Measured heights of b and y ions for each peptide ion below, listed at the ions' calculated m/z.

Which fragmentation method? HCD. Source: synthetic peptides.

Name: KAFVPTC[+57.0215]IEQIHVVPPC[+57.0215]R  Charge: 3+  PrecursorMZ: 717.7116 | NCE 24
175.119 12 y1
200.139 4 b2
432.202 5 y3
432.729 12 y7++
446.276 32 b4
529.255 43 y4
628.324 19 y5
644.342 5 b11++
674.364 7 y11++
712.871 16 b12++
727.392 10 y6
762.406 14 b13++
811.940 14 b14++
853.429 100 y14++
864.451 14 y7
902.964 10 y15++
976.498 14 y16++
1012.016 11 y17++

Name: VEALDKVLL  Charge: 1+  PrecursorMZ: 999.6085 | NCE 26
229.118 3 b2
245.186 1 y2
300.155 13 b3
413.239 7 b4
472.349 9 y4
528.266 17 b5
587.376 6 y5
656.361 25 b6
700.460 3 y6
755.430 100 b7
771.497 6 y7
868.514 59 b8

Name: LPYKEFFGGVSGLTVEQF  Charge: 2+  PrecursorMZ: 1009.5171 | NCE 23
166.086 6 y1
211.144 4 b2
294.145 42 y2
374.207 5 b3
423.187 35 y3
502.302 7 b4
522.256 13 y4
623.304 27 y5
631.345 6 b5
641.827 2 b12++
698.369 5 b13++
736.388 4 y6
748.893 13 b14++
778.413 17 b6
793.409 11 y7
798.427 14 b15++
862.948 44 b16++
880.441 33 y8
904.449 8 y16++
925.482 35 b7
926.978 100 b17++
952.975 22 y17++
979.509 4 y9
982.503 10 b8
1036.531 6 y10
1039.525 7 b9
1093.552 17 y11
1138.593 41 b10
1225.625 14 b11
1240.621 9 y12
1282.647 4 b12
1387.689 2 y13
1395.731 24 b13
1496.778 11 b14
1516.732 2 y14
1595.847 25 b15
1644.827 2 y15
1724.889 18 b16
1807.890 1 y16

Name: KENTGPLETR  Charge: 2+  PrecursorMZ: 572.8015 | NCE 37
175.119 20 y1
258.145 11 b2
276.167 28 y2
308.177 4 y5++
372.188 5 b3
387.211 1 y7++
405.209 10 y3
435.222 2 b8++
473.235 2 b4
518.293 4 y4
530.257 3 b5
615.346 42 y5
627.310 1 b6
672.367 73 y6
740.394 2 b7
773.415 45 y7
869.436 10 b8
887.458 100 y8
970.484 1 b9
1016.501 78 y9

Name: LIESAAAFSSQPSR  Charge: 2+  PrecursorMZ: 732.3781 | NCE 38
175.119 100 y1
227.175 60 b2
359.204 36 y3
661.326 60 y6
808.395 36 y7
879.432 41 y8
950.469 79 y9
1021.506 28 y10
1108.538 38 y11
1237.581 59 y12

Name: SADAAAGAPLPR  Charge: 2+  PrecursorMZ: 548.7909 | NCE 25
159.076 18 b2
175.119 1 y1
272.172 12 y2
274.103 40 b3
341.206 1 y7++
345.140 28 b4
376.724 2 y8++
385.256 1 y3
412.243 1 y9++
416.178 33 b5
469.756 2 y10++
482.309 59 y4
487.215 20 b6
505.275 1 y11++
544.236 7 b7
553.346 17 y5
610.367 100 y6
615.273 10 b8
681.404 78 y7
712.326 1 b9
752.441 38 y8
823.478 10 y9
825.410 1 b10
922.463 1 b11
938.505 10 y10

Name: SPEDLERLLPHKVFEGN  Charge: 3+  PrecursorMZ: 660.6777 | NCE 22
133.061 34 y1
185.092 14 b2
190.082 13 y2
314.135 8 b3
319.125 4 y3
414.198 12 b7++
429.162 7 b4
464.238 100 y8++
470.740 63 b8++
520.780 6 y9++
527.282 98 b9++
575.809 8 b10++
644.338 11 b11++
693.357 8 y6
708.386 8 b12++
719.894 6 y12++
757.920 11 b13++
776.436 14 y13++
830.416 5 y7
831.454 10 b14++
833.949 21 y14++
895.975 28 b15++
898.471 33 y15++
924.486 37 b16++
927.468 98 y8
940.473 23 b8
1053.557 39 b9

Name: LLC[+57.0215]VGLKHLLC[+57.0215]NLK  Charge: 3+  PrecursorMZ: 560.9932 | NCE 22
147.113 2 y1
227.175 18 b2
380.723 1 y6++
387.206 8 b3
449.252 4 y7++
461.271 2 b8++
486.274 6 b4
513.300 2 y8++
517.813 5 b9++
534.270 2 y4
543.296 1 b5
569.842 1 y9++
574.355 2 b10++
598.353 15 y10++
647.354 5 y5
647.887 18 y11++
656.380 1 b6
711.391 2 b12++
727.902 100 y12++
760.439 3 y6
784.444 15 y13++
897.497 2 y7
921.534 1 b8

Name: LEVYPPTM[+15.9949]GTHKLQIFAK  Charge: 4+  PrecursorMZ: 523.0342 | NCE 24
147.113 1 y1
183.113 1 y3++
243.134 36 b2
342.202 11 b3
424.274 1 y7++
430.573 1 y11+++
492.803 1 y8++
495.259 1 b13+++
496.606 3 y13+++
505.266 5 b4
528.957 100 y14+++
543.327 1 y9++
571.838 2 y10++
583.312 23 y15+++
602.318 1 b5
606.361 1 y5
616.334 5 y16+++
645.355 3 y11++
648.341 1 b17+++
659.349 1 y17+++
685.842 1 b12++
695.879 2 y12++
699.371 1 b6
719.445 1 y6
744.406 12 y13++
792.932 31 y14++
874.464 1 y15++